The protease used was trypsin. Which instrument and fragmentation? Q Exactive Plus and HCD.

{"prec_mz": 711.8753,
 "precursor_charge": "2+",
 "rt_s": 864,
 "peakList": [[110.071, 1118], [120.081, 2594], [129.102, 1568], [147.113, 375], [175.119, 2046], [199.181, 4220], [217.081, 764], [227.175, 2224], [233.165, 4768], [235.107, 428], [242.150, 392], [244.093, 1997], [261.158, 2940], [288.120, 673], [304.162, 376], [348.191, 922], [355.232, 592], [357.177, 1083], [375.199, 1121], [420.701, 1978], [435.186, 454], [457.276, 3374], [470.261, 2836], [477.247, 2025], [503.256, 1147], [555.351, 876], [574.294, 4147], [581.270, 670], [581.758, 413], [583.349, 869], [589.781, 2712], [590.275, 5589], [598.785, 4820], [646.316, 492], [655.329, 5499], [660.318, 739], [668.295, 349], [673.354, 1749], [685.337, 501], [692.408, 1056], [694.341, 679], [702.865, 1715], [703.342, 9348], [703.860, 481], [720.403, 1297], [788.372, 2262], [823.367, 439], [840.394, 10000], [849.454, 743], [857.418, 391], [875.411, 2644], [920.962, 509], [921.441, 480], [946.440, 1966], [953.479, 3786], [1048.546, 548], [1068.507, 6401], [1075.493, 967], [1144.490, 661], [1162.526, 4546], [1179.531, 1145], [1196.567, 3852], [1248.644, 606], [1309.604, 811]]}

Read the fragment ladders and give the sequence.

A neutral mass of 1421.736 Da follows from the precursor at m/z 711.8753 with charge 2+.

For the y series, read from the C-terminus and start from water plus a proton (19.018):
y1 175.119: +156.101 = R
y2 304.162: +129.043 = E
y3 375.199: +71.037 = A
y4 503.256: +128.057 = Q
y5 574.294: +71.038 = A
y6 703.342: +129.048 = E
y7 840.394: +137.052 = H
y8 953.479: +113.085 = L/I
y9 1068.507: +115.028 = D
y10 1196.567: +128.060 = Q
Spacing between the final y ion and MH+: 226.18 = perhaps L/I + L/I

b ladder as read from the N-terminus, with a proton (1.007) as the base:
b2 227.175: +226.168 = perhaps L/I + L/I
b3 355.232: +128.057 = Q
b4 470.261: +115.029 = D
b5 583.349: +113.088 = L/I
b6 720.403: +137.054 = H
b7 849.454: +129.051 = E
b9 1048.546: +199.092 = a gap (could be A + Q, in either order)
The whole peptide (MH+ - H2O) lies 356.19 above the last b ion, matching a gap, left open

From these steps alone: {226.168}QDLHEAQAER. I and L are not distinguished.

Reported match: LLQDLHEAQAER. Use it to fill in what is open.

Gap 226.168 -> LL (226.168)
The peptide's calculated mass is 1421.726 Da.

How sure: probable
Explained peaks: 840.39 [y7], 703.34 [y6], 1068.51 [y9], 590.28 [y10-NH3²⁺], 655.33 [y11²⁺], 598.79 [y10²⁺], 199.18 [a2], 574.29 [y5], 1196.57 [y10], 953.48 [y8], 470.26 [b4], 589.78 [y10-H2O²⁺], 227.18 [b2], 175.12 [y1], 477.25 [y8²⁺], 244.09 [internal QD], 420.70 [y7²⁺], 702.87 [precursor-H2O²⁺], 720.40 [b6], 503.26 [y4], 1179.53 [y10-NH3], 375.20 [y3], 110.07 [Imm-H], 357.18 [internal LQD], 692.41 [a6], 555.35 [a5], 583.35 [b5], 849.45 [b7], 355.23 [b3], 1048.55 [b9], 646.32 [y11-H2O²⁺], 823.37 [y7-NH3], 242.15 [internal LQ], 304.16 [y2]